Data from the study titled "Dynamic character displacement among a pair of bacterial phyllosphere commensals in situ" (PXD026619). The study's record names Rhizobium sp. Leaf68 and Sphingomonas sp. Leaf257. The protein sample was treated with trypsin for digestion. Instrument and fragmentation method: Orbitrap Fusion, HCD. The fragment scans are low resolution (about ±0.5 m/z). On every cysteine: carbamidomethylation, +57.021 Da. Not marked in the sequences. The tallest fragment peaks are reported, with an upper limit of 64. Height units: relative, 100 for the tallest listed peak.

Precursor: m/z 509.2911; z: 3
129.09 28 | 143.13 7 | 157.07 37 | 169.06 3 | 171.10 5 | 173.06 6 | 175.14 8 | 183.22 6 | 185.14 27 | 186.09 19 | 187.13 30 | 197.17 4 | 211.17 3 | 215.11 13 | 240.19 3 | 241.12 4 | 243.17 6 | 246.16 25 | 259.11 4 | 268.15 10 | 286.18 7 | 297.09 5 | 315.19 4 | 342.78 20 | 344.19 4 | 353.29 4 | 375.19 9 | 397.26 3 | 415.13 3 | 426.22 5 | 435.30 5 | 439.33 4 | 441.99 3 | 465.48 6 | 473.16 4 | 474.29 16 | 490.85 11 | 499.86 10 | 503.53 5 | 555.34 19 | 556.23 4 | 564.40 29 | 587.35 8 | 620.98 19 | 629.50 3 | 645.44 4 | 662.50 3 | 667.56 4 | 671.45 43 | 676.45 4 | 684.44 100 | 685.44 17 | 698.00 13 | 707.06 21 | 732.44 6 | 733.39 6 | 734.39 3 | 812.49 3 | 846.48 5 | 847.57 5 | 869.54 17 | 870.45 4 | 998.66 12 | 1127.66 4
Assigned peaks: 175.14 [y1 +R], 246.16 [y2 +A], 375.19 [y3 +E], 474.29 [y4 +V], 587.35 [y5 +I], 684.44 [y6 +P], 342.78 [y6++], 812.49 [y7 +K], 869.54 [y8 +G], 435.30 [y8++], 998.66 [y9 +E], 499.86 [y9++], 1127.66 [y10 +E], 564.40 [y10++], 620.98 [y11++ +L], 671.45 [y12++ +T], 707.06 [y13++ +A], 185.14 [b2 +LA], 286.18 [b3 +T], 676.45 [b13++], 490.85 [y9-H2O++], 555.34 [y10-H2O++], 698.00 [y13-H2O++], 268.15 [b3-H2O], 157.07 [a2 or y1-H2O], 685.44 [y6 isotope], 870.45 [y8 isotope]
Ranking:
1) LATLEEGKPIVEAR [0.99]
Mass error: +0.2 ppm | Intensity explained: 68% | Cleavages seen: 13 of 13 | Observed mass: 1524.851 Da